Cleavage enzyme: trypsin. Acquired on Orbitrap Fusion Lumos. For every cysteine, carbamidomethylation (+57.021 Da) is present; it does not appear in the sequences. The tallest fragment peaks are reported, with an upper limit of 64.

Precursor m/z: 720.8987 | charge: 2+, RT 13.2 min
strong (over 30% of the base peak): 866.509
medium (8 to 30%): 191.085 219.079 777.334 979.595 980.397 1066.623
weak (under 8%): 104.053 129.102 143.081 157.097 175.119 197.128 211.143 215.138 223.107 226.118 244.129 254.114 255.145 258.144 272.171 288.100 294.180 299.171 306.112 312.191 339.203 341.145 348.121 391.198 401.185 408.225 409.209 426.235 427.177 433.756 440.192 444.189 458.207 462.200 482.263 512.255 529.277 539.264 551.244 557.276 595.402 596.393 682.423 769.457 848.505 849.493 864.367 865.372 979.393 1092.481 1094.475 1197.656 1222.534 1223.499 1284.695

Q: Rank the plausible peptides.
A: GVSMSLPSSPLLPR [confident]

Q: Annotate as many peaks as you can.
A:
104.053: imm. M
129.102: a2
157.097: b2
175.119: y1
191.085: int(SM-CO)
211.143: int(LP)
219.079: int(SM)
226.118: b3-H2O
244.129: b3
255.145: y2-NH3
272.171: y2
288.100: int(SMS-H2O)
306.112: int(SMS)
433.756: y8²⁺
444.189: b5-H2O
462.200: b5
482.263: int(PSSPL)
557.276: b6-H2O
682.423: y6
769.457: y7
848.505: y8-H2O
866.509: y8
979.595: y9
1066.623: y10
1197.656: y11
1284.695: y12